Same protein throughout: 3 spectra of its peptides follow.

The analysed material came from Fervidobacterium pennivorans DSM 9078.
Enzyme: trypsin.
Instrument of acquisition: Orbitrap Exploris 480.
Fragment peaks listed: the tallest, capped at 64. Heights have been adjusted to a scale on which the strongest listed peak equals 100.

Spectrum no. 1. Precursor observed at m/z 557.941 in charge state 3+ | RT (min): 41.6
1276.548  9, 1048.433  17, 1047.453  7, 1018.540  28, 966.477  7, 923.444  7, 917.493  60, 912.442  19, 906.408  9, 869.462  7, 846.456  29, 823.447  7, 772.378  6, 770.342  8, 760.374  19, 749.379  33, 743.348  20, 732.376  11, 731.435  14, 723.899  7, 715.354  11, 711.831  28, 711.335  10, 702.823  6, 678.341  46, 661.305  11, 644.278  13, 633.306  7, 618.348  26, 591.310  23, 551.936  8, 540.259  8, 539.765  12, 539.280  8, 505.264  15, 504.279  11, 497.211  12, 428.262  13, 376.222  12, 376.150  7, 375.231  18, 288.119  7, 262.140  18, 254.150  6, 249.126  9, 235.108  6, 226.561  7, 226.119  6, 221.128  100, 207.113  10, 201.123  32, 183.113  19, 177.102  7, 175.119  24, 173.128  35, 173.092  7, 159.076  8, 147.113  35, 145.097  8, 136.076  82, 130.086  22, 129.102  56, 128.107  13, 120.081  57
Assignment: QNDRFVYASSELSR (prob. 0.99)
Fragment annotation:
136.076 immonium Y
120.081 immonium F
678.341 y6
749.379 y7
175.119 y1
591.310 y5
743.348 b6-NH3
760.374 b6
912.442 y8
375.231 y3
644.278 b5-NH3
497.211 b4-NH3
732.376 a6
661.305 b5
504.279 y4
715.354 y12++
906.408 b7-NH3
551.936 parent-H2O+++
923.444 b7
633.306 a5
772.378 y13++

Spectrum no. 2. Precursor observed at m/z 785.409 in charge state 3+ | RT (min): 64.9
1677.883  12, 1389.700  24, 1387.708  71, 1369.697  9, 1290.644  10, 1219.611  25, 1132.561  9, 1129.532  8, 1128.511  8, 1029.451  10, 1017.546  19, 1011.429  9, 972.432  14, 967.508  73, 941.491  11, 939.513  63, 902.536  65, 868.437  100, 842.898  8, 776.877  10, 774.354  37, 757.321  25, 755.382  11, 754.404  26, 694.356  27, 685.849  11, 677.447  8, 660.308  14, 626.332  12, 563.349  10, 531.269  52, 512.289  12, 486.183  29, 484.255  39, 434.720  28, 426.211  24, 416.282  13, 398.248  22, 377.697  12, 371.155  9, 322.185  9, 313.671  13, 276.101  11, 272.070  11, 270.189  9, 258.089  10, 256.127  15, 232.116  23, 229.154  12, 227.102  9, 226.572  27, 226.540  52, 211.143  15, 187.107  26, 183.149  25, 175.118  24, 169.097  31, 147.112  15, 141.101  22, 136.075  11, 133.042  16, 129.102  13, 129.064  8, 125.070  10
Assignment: RLQNNQNVPASDDPELFGVIK (prob. 0.99)
Fragment annotation:
868.437 b7
967.508 b8
1387.708 y13
902.536 y8
484.255 b8++
169.097 internal PA
486.183 internal PASDD
434.720 b7++
694.356 y13++
754.404 b6
1219.611 y11
426.211 b7-NH3++
141.101 internal PA-CO
398.248 b3
1017.546 y9
147.112 y1
256.127 internal PAS
660.308 b12-H2O++
129.102 y1-H2O
313.671 b5++
416.282 y4
512.289 b4
377.697 b6++
626.332 b5
685.849 y13-NH3++
1290.644 y12
563.349 y5
371.155 internal PASD
1132.561 y10
1369.697 y13-H2O
227.102 internal PE
270.189 b2

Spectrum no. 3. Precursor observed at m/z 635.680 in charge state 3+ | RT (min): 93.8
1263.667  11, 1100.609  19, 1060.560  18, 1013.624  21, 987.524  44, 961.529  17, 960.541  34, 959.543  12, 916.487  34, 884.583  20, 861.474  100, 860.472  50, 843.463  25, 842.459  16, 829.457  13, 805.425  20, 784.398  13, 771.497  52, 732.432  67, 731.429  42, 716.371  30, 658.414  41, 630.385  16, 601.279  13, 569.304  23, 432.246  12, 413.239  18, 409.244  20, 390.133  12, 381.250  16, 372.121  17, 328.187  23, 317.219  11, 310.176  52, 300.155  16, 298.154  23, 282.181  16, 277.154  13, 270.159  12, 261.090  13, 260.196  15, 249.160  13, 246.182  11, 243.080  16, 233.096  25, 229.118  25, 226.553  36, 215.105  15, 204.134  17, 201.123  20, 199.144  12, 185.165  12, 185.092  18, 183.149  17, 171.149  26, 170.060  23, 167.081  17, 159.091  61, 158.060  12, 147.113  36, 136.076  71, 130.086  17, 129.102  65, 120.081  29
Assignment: WKDVLYLASLFHDIGK (prob. 0.99)
Fragment annotation:
136.076 immonium Y
129.102 y1-H2O
159.091 immonium W
987.524 y9
147.113 y1
916.487 y8
716.371 y6
120.081 immonium F
298.154 b2-NH3
569.304 y5
328.187 internal DVL
805.425 b6
1100.609 y10
204.134 y2
130.086 y1-NH3
829.457 y7
432.246 y4
317.219 y3
1263.667 y11

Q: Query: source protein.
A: CRISPR system single-strand-specific deoxyribonuclease Cas10/Csm1 (subtype III-A) (Ferpe_1554, H9UDM8).

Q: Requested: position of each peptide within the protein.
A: WKDVLYLASLFHDIGK (11-26), QNDRFVYASSELSR (252-265), RLQNNQNVPASDDPELFGVIK (272-292).

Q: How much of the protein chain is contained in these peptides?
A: covered=51; length=826 residues; coverage=6%